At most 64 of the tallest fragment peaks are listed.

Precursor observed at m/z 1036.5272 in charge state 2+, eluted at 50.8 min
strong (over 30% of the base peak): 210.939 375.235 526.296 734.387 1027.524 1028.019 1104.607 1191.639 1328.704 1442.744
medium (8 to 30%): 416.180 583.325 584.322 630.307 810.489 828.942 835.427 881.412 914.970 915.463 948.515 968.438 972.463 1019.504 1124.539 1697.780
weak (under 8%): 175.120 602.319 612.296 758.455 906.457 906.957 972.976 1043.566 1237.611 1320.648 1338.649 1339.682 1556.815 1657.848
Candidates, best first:
* KDGDTINHSGVLTPFDLSR	very high
Monoisotopic mass: 2071.0334 Da; Mass error: +3.1 ppm; Cleavages seen: 12 of 18; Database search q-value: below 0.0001; Source protein: Transcription termination/antitermination protein NusA (nusA, Q57AA2); Protein's organism: Brucella abortus; Precursor neutral mass: 2071.040 Da; Stretches of unproven order: G3-D4, T5-I6, G10-V11, P14-D16, L17-S18
Ions assigned:
1028.02 → p-NH3(2+)
1191.64 → y11
734.39 → y6
1027.52 → p-H2O(2+)
375.24 → y3
1442.74 → y13
1104.61 → y10
1328.70 → y12
881.41 → b8
835.43 → y7
948.52 → y8
630.31 → b6
914.97 → y17(2+)
828.94 → y15(2+)
1697.78 → b16
968.44 → b9
1124.54 → b11
972.46 → y18(2+)
416.18 → b4
906.96 → y17-NH3(2+) isotope
175.12 → y1
1338.65 → b13
1237.61 → b12
1320.65 → b13-H2O
906.46 → y17-NH3(2+)
612.30 → b6-H2O
602.32 → a6

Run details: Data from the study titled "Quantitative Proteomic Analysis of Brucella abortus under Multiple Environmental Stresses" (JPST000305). Biological source: Brucella abortus. Conditions of this sample: strain: 104-M; material: cells. Proteolysis was carried out with trypsin. For these measurements the instrument was Q Exactive.